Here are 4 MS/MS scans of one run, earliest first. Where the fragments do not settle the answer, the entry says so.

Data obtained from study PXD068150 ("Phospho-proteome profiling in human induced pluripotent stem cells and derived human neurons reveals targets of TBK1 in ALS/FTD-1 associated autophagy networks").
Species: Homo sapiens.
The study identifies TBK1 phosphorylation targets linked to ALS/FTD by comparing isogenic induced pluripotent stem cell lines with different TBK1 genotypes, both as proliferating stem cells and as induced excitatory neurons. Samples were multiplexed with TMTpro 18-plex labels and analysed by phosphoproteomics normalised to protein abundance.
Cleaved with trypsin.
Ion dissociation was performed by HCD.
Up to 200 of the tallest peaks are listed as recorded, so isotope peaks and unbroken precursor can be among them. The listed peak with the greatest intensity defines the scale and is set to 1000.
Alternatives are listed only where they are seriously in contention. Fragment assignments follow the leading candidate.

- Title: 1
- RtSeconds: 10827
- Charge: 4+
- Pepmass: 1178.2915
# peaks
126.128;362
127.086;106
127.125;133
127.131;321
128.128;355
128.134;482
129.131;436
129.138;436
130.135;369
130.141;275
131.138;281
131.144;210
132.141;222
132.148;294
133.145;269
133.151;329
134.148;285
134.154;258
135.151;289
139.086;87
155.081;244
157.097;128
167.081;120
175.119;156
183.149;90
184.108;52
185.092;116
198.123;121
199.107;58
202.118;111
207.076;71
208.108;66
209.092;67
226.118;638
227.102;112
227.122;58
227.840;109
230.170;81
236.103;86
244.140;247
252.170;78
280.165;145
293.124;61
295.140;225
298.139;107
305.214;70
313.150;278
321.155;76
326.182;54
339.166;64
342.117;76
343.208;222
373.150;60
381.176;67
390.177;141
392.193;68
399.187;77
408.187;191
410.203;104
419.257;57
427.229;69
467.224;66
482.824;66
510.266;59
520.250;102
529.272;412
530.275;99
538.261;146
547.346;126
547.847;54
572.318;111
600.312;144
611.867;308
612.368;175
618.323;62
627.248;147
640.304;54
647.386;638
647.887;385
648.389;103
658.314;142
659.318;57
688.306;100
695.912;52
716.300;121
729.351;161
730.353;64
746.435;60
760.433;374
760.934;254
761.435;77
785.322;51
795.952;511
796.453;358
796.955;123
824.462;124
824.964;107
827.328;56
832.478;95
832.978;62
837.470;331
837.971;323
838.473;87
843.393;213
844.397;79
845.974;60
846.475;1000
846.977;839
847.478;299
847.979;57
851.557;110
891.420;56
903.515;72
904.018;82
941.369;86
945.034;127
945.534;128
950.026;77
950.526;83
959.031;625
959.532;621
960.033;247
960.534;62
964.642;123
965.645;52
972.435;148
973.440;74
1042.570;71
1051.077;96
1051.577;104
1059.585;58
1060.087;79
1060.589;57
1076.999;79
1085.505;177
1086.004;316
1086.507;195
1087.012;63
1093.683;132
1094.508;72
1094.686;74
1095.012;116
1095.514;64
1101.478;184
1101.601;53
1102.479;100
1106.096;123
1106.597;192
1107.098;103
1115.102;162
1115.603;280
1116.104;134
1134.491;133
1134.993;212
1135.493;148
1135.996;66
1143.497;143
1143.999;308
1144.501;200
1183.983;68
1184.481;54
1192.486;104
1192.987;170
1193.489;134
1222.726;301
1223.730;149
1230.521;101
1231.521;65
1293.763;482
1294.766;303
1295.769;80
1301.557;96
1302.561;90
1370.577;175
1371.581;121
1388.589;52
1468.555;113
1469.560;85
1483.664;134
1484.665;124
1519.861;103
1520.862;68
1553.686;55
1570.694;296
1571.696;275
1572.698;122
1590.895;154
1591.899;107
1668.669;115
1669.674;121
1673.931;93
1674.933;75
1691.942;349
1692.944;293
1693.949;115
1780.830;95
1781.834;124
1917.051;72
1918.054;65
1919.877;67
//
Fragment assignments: 126.128 reporter ion, 127.086 internal-PG-28, 127.125 reporter ion, 127.131 reporter ion, 128.128 reporter ion, 128.134 reporter ion, 129.131 reporter ion, 129.138 reporter ion, 130.135 reporter ion, 130.141 reporter ion, 131.138 reporter ion, 131.144 reporter ion, 132.141 reporter ion, 132.148 reporter ion, 133.145 reporter ion, 133.151 reporter ion, 134.148 reporter ion, 134.154 reporter ion, 135.151 reporter ion, 155.081 internal-PG, 157.097 internal-PS-28, 167.081 internal-PS-18, 175.119 y1, 185.092 internal-PS, 198.123 internal-PQ-28, 199.107 internal-TP, 209.092 internal-PE-18, 226.118 internal-PQ, 227.102 internal-PE, 227.122 internal-PQ iso1, 244.140 y2-98, 295.140 internal-QPS-18, 298.139 internal-EAP, 305.214 intact tag, 313.150 internal-QPS, 339.166 internal-PGPS, 342.117 y2, 343.208 y3-98, 399.187 internal-PEAT, 410.203 internal-PQPS, 419.257 b1, 467.224 internal-PSQPG, 482.824 b3^2+, 529.272 y5-98, 530.275 y5-98 iso1, 538.261 internal-PQPSQ, 547.346 b4^2+, 547.847 b4^2+ iso1, 611.867 b5^2+, 612.368 b5^2+ iso1, 627.248 y5, 647.386 b6^2+, 647.887 b6^2+ iso1, 648.389 b6^2+ iso2, 658.314 y6-98, 659.318 y6-98 iso1, 695.912 b7^2+, 729.351 y7-98, 730.353 y7-98 iso1, 760.433 b8^2+, 760.934 b8^2+ iso1, 761.435 b8^2+ iso2, 795.952 b9^2+, 796.453 b9^2+ iso1, 796.955 b9^2+ iso2, 827.328 y7, 837.470 b10-18^2+, 837.971 b10-18^2+ iso1, 838.473 b10-18^2+ iso2, 843.393 y8-98, 844.397 y8-98 iso1, 846.475 b10^2+, 846.977 b10^2+ iso1, 847.478 b10^2+ iso2, 847.979 b10^2+ iso3, 851.557 b2, 941.369 y8, 950.026 b12-18^2+, 950.526 b12-18^2+ iso1, 959.031 b12^2+, 959.532 b12^2+ iso1, 960.033 b12^2+ iso2, 960.534 b12^2+ iso3, 964.642 b3, 965.645 y35^4+, 972.435 y9-98, 973.440 y9-98 iso1, 1051.077 b14^2+, 1051.577 b14^2+ iso1, 1093.683 b4, 1094.686 b4 iso1, 1101.478 y10-98, 1102.479 y10-98 iso1, 1106.096 b15-18^2+, 1106.597 b15-17^2+, 1107.098 b15-17^2+ iso1, 1115.102 b15^2+, 1115.603 b15^2+ iso1, 1116.104 b15^2+ iso2, 1192.486 y22-98^2+, 1192.987 y22-98^2+ iso1, 1193.489 y22-98^2+ iso2, 1222.726 b5, 1223.730 b5 iso1, 1230.521 y11-98, 1231.521 y11-98 iso1, 1293.763 b6, 1294.766 b6 iso1, 1295.769 b6 iso2, 1301.557 y12-98, 1302.561 y12-98 iso1, 1468.555 y13-98, 1469.560 y13-98 iso1, 1519.861 b8, 1520.862 b8 iso1, 1590.895 b9, 1591.899 b9 iso1, 1668.669 y15-98, 1669.674 y15-98 iso1, 1673.931 b10-18, 1674.933 b10-18 iso1, 1691.942 b10, 1692.944 b10 iso1, 1693.949 b10 iso2, 1917.051 b12, 1918.054 b12 iso1
Suggested sequence: [TMTpro]-NK[TMTpro]IEEAPEATPQPSQPGPSS[Phospho]PISLS[Phospho]AEEENAEGEVS[Phospho]R (confidence 0.65); alternatively [TMTpro]-NK[TMTpro]IEEAPEATPQPSQPGPS[Phospho]SPISLS[Phospho]AEEENAEGEVS[Phospho]R (confidence 0.15); alternatively [TMTpro]-NK[TMTpro]IEEAPEATPQPSQPGPSS[Phospho]PIS[Phospho]LSAEEENAEGEVS[Phospho]R (confidence 0.05)
The peaks do not settle the modification site.

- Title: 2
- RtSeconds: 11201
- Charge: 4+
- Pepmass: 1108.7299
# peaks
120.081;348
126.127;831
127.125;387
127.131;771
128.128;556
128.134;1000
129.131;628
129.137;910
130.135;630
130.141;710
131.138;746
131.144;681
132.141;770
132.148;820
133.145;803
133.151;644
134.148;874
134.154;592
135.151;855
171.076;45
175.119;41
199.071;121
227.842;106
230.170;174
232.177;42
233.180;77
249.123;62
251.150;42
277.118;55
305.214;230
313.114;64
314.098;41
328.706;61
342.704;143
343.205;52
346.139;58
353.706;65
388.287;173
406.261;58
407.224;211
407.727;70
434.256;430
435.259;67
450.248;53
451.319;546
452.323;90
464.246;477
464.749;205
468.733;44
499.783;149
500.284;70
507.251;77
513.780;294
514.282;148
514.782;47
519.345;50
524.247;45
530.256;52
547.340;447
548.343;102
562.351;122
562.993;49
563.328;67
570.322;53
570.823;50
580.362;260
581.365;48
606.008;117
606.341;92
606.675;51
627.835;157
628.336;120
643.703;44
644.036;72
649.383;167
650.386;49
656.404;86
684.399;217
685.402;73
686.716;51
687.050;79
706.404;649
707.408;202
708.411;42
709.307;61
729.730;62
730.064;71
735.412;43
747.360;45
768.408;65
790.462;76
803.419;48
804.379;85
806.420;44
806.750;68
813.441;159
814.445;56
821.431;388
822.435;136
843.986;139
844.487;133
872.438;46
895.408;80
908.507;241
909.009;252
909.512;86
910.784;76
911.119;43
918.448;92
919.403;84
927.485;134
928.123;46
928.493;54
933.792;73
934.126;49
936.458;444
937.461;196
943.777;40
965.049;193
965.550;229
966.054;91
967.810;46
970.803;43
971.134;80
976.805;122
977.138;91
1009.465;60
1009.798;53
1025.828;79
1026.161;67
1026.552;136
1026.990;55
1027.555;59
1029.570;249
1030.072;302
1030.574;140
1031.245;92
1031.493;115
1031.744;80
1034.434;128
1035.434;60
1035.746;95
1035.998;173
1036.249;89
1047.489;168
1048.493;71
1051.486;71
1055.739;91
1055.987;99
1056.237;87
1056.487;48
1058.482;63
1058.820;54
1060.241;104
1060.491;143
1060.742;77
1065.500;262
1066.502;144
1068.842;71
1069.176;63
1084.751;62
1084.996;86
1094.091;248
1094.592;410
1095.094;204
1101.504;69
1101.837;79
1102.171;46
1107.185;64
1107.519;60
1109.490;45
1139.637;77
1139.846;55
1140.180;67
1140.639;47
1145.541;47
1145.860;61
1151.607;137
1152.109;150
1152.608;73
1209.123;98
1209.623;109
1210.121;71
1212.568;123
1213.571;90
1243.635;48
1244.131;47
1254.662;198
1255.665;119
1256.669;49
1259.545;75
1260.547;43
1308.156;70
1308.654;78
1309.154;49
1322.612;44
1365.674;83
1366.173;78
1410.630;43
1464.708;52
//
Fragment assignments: 120.081 imm. F, 126.127 reporter ion, 127.125 reporter ion, 127.131 reporter ion, 128.128 reporter ion, 128.134 reporter ion, 129.131 reporter ion, 129.137 reporter ion, 130.135 reporter ion, 130.141 reporter ion, 131.138 reporter ion, 131.144 reporter ion, 132.141 reporter ion, 132.148 reporter ion, 133.145 reporter ion, 133.151 reporter ion, 134.148 reporter ion, 134.154 reporter ion, 135.151 reporter ion, 249.123 internal-EF-28, 251.150 internal-LH, 277.118 internal-EF, 305.214 intact tag, 342.704 b3^2+, 343.205 b3^2+ iso1, 353.706 y4-98^2+, 406.261 a1, 407.224 b4^2+, 407.727 b4^2+ iso1, 434.256 b1, 435.259 b1 iso1, 451.319 y1, 452.323 y1 iso1, 464.246 b5^2+, 464.749 b5^2+ iso1, 468.733 y6-98^2+, 513.780 b6^2+, 514.282 b6^2+ iso1, 514.782 b6^2+ iso2, 519.345 a2, 547.340 b2, 548.343 b2 iso1, 562.351 y2-18, 562.993 b9^3+, 563.328 b9^3+ iso1, 570.322 b7^2+, 570.823 b7^2+ iso1, 580.362 y2, 581.365 y2 iso1, 606.008 b10^3+, 606.341 b10^3+ iso1, 606.675 b10^3+ iso2, 627.835 b8^2+, 628.336 b8^2+ iso1, 643.703 b11^3+, 644.036 b11^3+ iso1, 649.383 y3-98, 650.386 y3-98 iso1, 656.404 a3, 684.399 b3, 685.402 b3 iso1, 686.716 b12^3+, 687.050 b12^3+ iso1, 706.404 y4-98, 707.408 y4-98 iso1, 708.411 y4-98 iso2, 729.730 b13^3+, 730.064 b13^3+ iso1, 747.360 y3, 790.462 internal-LDK[TMTpro]E, 804.379 y4, 813.441 b4, 814.445 b4 iso1, 821.431 y5-98, 822.435 y5-98 iso1, 843.986 b9^2+, 844.487 b9^2+ iso1, 908.507 b10^2+, 909.009 b10^2+ iso1, 909.512 b10^2+ iso2, 919.403 y5, 927.485 b5, 928.493 b5 iso1, 936.458 y6-98, 937.461 y6-98 iso1, 965.049 b11^2+, 965.550 b11^2+ iso1, 966.054 b11^2+ iso2, 1026.552 b6, 1027.555 b6 iso1, 1029.570 b12^2+, 1030.072 b12^2+ iso1, 1030.574 b12^2+ iso2, 1034.434 y6, 1035.434 y6 iso1, 1065.500 y7-98, 1066.502 y7-98 iso1, 1094.091 b13^2+, 1094.592 b13^2+ iso1, 1095.094 b13^2+ iso2, 1139.637 b7, 1140.639 b7 iso1, 1212.568 y8-98, 1213.571 y8-98 iso1, 1254.662 b8, 1255.665 b8 iso1, 1256.669 b8 iso2
Suggested sequence: [TMTpro]-ELHENVLDK[TMTpro]ELEENDS[Phospho]ENS[Phospho]EFEDDGS[Phospho]EK[TMTpro] (confidence 0.90)

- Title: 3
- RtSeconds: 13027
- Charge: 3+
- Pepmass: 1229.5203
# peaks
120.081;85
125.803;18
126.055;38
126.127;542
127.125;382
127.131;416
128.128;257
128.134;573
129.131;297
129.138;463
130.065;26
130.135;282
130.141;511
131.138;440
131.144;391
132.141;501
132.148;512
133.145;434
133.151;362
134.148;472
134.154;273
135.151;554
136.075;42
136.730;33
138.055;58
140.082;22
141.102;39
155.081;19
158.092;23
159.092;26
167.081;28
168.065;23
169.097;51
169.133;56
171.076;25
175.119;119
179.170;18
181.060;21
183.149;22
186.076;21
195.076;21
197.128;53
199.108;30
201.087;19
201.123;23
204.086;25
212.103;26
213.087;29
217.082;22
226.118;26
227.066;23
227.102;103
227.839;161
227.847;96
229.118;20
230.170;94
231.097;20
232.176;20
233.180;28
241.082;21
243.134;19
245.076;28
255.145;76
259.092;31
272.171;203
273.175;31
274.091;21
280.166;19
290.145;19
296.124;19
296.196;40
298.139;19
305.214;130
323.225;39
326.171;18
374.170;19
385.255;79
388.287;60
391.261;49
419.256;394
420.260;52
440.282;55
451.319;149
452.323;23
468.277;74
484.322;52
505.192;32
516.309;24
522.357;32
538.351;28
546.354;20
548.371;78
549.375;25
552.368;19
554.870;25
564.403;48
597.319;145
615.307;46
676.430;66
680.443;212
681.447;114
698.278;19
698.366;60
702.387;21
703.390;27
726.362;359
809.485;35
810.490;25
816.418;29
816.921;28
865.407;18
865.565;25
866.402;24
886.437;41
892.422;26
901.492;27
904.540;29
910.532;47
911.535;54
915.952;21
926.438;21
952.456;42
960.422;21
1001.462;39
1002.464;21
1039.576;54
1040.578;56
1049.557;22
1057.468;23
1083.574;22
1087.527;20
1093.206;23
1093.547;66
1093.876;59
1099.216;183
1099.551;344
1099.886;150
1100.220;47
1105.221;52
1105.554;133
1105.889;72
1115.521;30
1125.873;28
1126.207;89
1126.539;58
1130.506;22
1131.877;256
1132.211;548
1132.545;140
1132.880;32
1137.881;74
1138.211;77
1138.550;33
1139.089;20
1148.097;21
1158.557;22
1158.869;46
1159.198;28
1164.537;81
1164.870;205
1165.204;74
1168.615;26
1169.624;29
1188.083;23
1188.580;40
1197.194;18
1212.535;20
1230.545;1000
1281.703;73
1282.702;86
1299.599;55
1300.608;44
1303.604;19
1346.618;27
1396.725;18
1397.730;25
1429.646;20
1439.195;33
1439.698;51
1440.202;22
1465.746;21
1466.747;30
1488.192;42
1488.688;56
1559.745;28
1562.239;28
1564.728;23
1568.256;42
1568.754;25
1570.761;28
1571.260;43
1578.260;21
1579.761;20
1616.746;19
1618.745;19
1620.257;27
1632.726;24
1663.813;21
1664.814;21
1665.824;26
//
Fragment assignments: 126.127 reporter ion, 127.125 reporter ion, 127.131 reporter ion, 128.128 reporter ion, 128.134 reporter ion, 129.131 reporter ion, 129.138 reporter ion, 130.135 reporter ion, 130.141 reporter ion, 131.138 reporter ion, 131.144 reporter ion, 132.141 reporter ion, 132.148 reporter ion, 133.145 reporter ion, 133.151 reporter ion, 134.148 reporter ion, 134.154 reporter ion, 135.151 reporter ion, 158.092 y1-17, 159.092 imm. W, 175.119 y1, 255.145 y2-17, 272.171 y2, 273.175 y2 iso1, 296.196 internal-PVV, 305.214 intact tag, 326.171 internal-EPV, 385.255 y3, 391.261 a1, 419.256 b1, 420.260 b1 iso1, 484.322 y4, 516.309 b2, 680.443 y6, 681.447 y6 iso1, 702.387 b3, 809.485 y7, 810.490 y7 iso1, 865.407 b9-98^2+, 886.437 b5-98, 910.532 y8, 911.535 y8 iso1, 1001.462 b6-98, 1002.464 b6-98 iso1, 1039.576 y9, 1040.578 y9 iso1, 1130.506 b7-98, 1168.615 y10, 1169.624 y10 iso1, 1281.703 y11, 1282.702 y11 iso1, 1396.725 y12, 1397.730 y12 iso1, 1465.746 y13-98, 1466.747 y13-98 iso1
Suggested sequence: [TMTpro]-NPWS[Phospho]DDES[Phospho]K[TMTpro]S[Phospho]ES[Phospho]DLEETEPVVIPR (confidence 0.95)

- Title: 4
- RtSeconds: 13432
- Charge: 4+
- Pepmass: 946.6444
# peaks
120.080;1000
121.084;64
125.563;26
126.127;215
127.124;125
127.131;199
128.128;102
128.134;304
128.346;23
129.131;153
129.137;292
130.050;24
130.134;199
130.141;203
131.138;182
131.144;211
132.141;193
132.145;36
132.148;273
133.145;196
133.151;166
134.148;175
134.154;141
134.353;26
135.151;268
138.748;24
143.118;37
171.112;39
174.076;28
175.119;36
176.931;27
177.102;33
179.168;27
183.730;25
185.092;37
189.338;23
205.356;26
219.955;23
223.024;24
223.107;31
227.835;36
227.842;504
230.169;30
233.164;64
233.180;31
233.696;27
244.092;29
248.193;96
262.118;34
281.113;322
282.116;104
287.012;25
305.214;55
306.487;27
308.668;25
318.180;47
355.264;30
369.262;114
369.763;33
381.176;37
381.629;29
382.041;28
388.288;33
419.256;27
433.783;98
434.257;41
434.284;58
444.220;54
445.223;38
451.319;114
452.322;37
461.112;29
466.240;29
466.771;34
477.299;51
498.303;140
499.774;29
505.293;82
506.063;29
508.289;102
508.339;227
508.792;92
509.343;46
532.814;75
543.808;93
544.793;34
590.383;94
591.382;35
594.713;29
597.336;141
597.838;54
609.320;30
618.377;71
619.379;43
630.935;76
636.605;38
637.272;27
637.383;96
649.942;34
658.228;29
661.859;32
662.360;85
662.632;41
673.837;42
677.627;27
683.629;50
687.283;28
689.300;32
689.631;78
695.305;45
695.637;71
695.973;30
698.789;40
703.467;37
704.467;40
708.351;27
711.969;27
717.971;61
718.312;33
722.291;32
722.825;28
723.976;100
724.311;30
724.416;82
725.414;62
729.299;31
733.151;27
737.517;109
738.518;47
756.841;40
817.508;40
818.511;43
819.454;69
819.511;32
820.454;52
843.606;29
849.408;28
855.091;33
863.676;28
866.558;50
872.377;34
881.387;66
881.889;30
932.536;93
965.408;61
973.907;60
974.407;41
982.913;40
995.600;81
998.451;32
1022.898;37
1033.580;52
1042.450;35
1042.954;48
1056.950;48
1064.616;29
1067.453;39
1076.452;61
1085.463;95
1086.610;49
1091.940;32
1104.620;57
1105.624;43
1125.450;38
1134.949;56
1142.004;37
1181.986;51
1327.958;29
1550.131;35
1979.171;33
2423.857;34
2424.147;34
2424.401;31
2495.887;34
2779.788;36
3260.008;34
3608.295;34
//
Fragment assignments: none made
Suggested sequence: unknown